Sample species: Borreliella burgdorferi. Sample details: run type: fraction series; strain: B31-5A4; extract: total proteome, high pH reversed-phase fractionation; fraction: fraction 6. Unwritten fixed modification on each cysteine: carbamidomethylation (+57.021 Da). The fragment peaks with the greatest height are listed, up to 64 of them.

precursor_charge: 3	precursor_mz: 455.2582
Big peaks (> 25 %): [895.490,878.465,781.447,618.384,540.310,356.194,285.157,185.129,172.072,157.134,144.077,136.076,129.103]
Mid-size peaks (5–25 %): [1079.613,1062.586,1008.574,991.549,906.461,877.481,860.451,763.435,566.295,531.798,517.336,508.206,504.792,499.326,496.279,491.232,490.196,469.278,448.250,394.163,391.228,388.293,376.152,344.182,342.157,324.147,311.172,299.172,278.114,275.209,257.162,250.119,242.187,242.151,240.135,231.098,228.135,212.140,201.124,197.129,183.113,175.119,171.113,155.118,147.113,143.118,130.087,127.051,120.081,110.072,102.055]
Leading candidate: [+42.0106]-KANLALT[+79.9663]LNRK
Est. probability: 90%
Chemical formula: C56H103N18O19P; Precursor mass error: +10.5 ppm; Matched intensity: 34%; Cleavages seen: 6 of 10; Precursor neutral mass: 1362.753 Da; Residues whose order the peaks leave open: L6-R10
Annotated peaks: y1 147.11, y7 895.49, y7^2 448.25, y8 1008.57, y8^2 504.79, b1 171.11, b2 242.15, b3 356.19, b4 469.28, b5 540.31, y1-18 129.10, y1-17 130.09, y4-17^2 257.16, y7-18 877.48, y7-17 878.47, y8-17 991.55, y8-17^2 496.28, a1 143.12, ANL internal 299.17